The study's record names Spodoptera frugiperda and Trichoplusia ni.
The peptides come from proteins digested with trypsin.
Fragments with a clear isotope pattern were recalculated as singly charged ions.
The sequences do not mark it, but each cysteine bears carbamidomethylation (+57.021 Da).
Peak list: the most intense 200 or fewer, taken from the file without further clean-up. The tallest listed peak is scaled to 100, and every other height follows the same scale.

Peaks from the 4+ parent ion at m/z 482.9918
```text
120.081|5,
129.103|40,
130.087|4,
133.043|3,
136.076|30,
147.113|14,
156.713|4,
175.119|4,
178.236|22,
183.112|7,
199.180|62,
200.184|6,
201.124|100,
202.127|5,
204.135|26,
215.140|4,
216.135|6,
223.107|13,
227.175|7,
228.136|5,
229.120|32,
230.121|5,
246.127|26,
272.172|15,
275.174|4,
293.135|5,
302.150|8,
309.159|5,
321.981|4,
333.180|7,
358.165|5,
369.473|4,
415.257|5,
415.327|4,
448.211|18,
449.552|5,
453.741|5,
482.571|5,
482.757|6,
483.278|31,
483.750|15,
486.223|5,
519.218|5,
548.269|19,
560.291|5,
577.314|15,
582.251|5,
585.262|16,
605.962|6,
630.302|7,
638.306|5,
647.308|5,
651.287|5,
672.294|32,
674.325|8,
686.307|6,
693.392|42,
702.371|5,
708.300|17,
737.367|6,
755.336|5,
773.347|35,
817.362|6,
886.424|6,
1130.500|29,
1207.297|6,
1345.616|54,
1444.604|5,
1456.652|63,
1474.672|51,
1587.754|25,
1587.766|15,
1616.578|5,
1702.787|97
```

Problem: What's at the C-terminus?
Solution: Residue: lysine (K).

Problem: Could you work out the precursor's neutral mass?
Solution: 1927.938 Da, calculated as (m/z − 1.00728) × 4.

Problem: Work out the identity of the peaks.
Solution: y1-H2O (129.103), y1-NH3 (130.087), y1 (147.113), a2 (199.180), a2 13C (200.184), int LD-CO (201.124), int LD-CO 13C (202.127), y2 (204.135), int LT (215.140), int SK (216.135), b2 (227.175), int LD (229.120), int LD 13C (230.121), y5++ (293.135), y3 (333.180), int DLE (358.165), y4 (448.211), y5 (585.262), y16+++ (605.962), y6 (672.294), y7-H2O (755.336), y7 (773.347), y8 (886.424), y10 (1130.500), y12 (1345.616), y13-H2O (1456.652), y13 (1474.672), y14 (1587.754), y15 (1702.787)

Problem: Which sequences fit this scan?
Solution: LLDLESKDELTSHDEGK
ID confidence: confident

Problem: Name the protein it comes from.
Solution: La-related protein 7 (LOC113497759, A0A7E5VYS1, Trichoplusia ni), residues 275 to 291.